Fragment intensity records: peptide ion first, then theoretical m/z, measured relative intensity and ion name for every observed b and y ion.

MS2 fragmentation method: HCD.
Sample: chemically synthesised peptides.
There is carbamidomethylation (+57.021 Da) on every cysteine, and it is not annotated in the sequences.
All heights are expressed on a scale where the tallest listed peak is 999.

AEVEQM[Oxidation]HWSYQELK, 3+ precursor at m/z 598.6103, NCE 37
147.113	410	y_1+
201.087	999	b_2+
260.197	430	y_2+
300.155	40	b_3+
389.239	110	y_3+
421.179	60	b_7++
517.298	80	y_4+
545.769	120	y_8++
619.287	60	y_9++
680.361	110	y_5+
683.316	20	y_10++
703.296	10	b_11++
747.838	50	y_11++
767.393	290	y_6+
797.372	40	y_12++
953.473	250	y_7+
1090.532	130	y_8+
1237.567	20	y_9+

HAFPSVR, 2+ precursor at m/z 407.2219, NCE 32
175.119	320	y_1+
209.103	829	b_2+
229.640	10	y_4++
274.187	30	y_2+
356.172	90	b_3+
361.219	30	y_3+
458.272	559	y_4+
540.257	30	b_5+
605.341	899	y_5+
676.378	999	y_6+

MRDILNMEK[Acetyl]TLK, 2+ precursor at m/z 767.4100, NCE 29
147.113	999	y_1+
260.197	559	y_2+
288.149	140	b_2+
361.245	410	y_3+
403.176	320	b_3+
531.350	380	y_4+
587.291	410	b_9++
629.344	480	b_5+
637.815	519	b_10++
743.387	410	b_6+
874.427	370	b_7+
905.476	200	y_7+
1003.470	969	b_8+
1018.560	200	y_8+
1173.575	679	b_9+
1274.623	759	b_10+
1387.707	629	b_11+

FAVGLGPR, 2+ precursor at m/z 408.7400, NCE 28
175.119	10	y_1+
219.113	519	b_2+
272.172	20	y_2+
299.687	40	y_6++
318.181	40	b_3+
329.193	180	y_3+
375.203	20	b_4+
442.277	120	y_4+
499.299	899	y_5+
598.367	999	y_6+
669.404	310	y_7+

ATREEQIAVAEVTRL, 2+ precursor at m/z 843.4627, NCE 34
173.092	143	b_2+
288.203	143	y_2+
329.193	285	b_3+
389.251	143	y_3+
414.714	143	b_7++
450.233	428	b_8++
488.319	500	y_4+
499.767	214	b_9++
535.285	143	b_10++
587.278	500	b_5+
617.362	214	y_5+
688.399	500	y_6+
715.337	357	b_6+
757.420	214	y_13++
777.915	785	b_14++
828.421	285	b_7+
858.504	856	y_8+
899.458	642	b_8+
971.588	357	y_9+
998.527	428	b_9+
1069.564	285	b_10+
1099.647	785	y_10+
1198.606	999	b_11+
1228.690	428	y_11+
1297.675	143	b_12+
1357.732	642	y_12+